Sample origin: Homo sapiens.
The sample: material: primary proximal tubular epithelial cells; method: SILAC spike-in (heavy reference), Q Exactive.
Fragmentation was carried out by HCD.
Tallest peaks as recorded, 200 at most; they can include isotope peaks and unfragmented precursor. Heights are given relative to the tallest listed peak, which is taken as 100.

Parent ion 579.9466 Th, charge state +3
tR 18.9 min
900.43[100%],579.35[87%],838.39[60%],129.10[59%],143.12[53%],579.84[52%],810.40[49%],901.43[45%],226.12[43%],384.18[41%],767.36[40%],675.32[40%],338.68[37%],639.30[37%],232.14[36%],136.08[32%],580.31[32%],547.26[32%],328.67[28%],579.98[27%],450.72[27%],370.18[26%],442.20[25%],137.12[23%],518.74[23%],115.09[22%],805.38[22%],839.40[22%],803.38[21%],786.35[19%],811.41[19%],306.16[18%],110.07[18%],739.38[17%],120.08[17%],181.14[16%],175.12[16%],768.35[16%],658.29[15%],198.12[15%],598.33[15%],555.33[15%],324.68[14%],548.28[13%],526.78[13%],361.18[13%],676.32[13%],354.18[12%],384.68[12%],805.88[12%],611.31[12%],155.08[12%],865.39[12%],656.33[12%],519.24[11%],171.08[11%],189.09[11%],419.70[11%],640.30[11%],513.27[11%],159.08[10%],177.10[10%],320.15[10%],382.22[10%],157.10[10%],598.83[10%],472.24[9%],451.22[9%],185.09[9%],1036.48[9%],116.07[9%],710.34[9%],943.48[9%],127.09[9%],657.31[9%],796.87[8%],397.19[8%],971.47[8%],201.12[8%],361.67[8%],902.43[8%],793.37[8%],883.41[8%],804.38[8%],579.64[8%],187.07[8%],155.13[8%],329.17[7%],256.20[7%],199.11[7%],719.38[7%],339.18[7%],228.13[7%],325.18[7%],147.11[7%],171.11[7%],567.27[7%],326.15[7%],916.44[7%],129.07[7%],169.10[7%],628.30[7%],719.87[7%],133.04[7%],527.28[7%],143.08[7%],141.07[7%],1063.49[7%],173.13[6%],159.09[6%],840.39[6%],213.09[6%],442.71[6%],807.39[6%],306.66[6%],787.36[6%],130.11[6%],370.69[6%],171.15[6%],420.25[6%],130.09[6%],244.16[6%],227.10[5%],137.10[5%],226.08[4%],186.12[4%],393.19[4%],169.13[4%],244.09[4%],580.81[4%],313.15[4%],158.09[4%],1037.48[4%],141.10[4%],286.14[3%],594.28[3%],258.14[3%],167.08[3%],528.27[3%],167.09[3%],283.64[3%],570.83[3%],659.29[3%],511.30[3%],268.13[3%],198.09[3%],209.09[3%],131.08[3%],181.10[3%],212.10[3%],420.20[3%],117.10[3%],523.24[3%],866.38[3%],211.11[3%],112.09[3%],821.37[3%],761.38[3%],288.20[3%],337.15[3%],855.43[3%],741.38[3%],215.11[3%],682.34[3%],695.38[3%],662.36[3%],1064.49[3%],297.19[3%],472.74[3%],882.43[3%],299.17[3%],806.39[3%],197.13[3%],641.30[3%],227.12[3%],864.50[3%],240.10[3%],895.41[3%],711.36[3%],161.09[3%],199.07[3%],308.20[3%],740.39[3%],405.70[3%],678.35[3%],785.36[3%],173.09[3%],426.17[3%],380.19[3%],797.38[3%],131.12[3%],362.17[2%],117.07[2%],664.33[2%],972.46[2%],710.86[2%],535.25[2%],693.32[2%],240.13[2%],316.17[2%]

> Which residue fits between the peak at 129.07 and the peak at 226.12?
The peaks are 97.05 apart, matching proline (P) with residue mass 97.05.

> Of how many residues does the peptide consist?
15 residues in total.

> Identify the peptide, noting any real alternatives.
GAPRPC(+57.02)QAPQQWEGR, confident

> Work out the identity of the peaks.
y1 175.12; y2 232.14; y3 361.18; y3²⁺ 181.10; y4 547.26; y5 675.32; y6 803.38; y7 900.43; y7²⁺ 450.72; y8 971.47; y13²⁺ 805.38; b2 129.07; b3 226.12; b4 382.22; b6 639.30; b6²⁺ 320.15; b7 767.36; b7²⁺ 384.18; b8 838.39; b8²⁺ 419.70; y1-NH3 158.09; y2-NH3 215.11; y5-NH3 658.29; y6-H2O 785.36; y6-NH3 786.35; y6-H2O²⁺ 393.19; y7-NH3 883.41; y7-NH3²⁺ 442.20; y13-NH3²⁺ 796.87; b8-NH3 821.37; a3 198.12; a6 611.31; a8 810.40; int(AP-CO) 141.10; int(EG-CO) 159.08; int(AP) 169.10; int(EG) 187.07; int(PQQ) 354.18; int(PRPC(+57.02)QA) 710.34; immonium R-NH3 112.09; immonium C(cam) 133.04; immonium W 159.09; b3 iso1 227.12; b7²⁺ iso1 384.68; y7-NH3²⁺ iso1 442.71; y7²⁺ iso1 451.22; b6 iso1 640.30; b6 iso2 641.30; y5-NH3 iso1 659.29; y5 iso1 676.32; y6-NH3 iso1 787.36; y13-NH3²⁺ iso1 797.38; y6 iso1 804.38; y13²⁺ iso1 805.88; y13²⁺ iso2 806.39; a8 iso1 811.41; b8 iso1 839.40; y7 iso1 901.43; y7 iso2 902.43

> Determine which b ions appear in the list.
b2, b3, b4, b6, b7 and b8.